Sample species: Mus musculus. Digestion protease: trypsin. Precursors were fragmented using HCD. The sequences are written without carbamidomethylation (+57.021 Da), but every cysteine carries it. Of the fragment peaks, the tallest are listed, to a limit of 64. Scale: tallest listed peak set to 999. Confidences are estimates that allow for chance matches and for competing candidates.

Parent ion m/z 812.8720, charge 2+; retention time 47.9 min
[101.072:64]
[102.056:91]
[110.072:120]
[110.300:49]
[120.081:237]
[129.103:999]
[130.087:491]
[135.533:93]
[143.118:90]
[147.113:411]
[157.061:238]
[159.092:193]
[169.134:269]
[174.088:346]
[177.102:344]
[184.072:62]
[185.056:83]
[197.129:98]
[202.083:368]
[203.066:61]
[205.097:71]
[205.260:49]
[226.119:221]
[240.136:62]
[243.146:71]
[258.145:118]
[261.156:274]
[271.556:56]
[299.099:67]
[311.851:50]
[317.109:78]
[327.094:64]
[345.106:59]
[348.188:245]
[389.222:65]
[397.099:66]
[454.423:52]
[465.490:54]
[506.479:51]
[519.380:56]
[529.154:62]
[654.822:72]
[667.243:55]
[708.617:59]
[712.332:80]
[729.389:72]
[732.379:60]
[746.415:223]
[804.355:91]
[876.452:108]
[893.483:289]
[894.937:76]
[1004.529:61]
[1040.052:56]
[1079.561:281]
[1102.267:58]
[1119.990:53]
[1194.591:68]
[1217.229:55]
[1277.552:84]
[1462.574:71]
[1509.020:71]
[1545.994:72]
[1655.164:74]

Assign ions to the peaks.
{"147.113": "y1", "261.156": "y2", "348.188": "y3", "746.415": "y6", "893.483": "y7", "1079.561": "y8", "1194.591": "y9", "654.822": "y10++", "712.332": "y11++", "202.083": "b2", "317.109": "b3", "1277.552": "b10", "129.103": "y1-H2O", "130.087": "y1-NH3", "243.146": "y2-H2O", "729.389": "y6-NH3", "876.452": "y7-NH3", "184.072": "b2-H2O", "185.056": "b2-NH3", "299.099": "b3-H2O", "529.154": "b5-NH3", "174.088": "a2", "804.355": "precursor-NH3++", "203.066": "internal SD", "345.106": "internal DND", "102.056": "Imm-E", "120.081": "Imm-F", "159.092": "Imm-W"}

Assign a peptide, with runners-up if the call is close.
NSDNDWFRLESNK (99%)

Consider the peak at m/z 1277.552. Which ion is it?
The identity of the m/z 1277.552 peak is b10: the first 10 residues (NSDNDWFRLE), charge 1+.

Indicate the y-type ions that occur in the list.
y1, y2, y3, y6, y7, y8, y9, y10 and y11.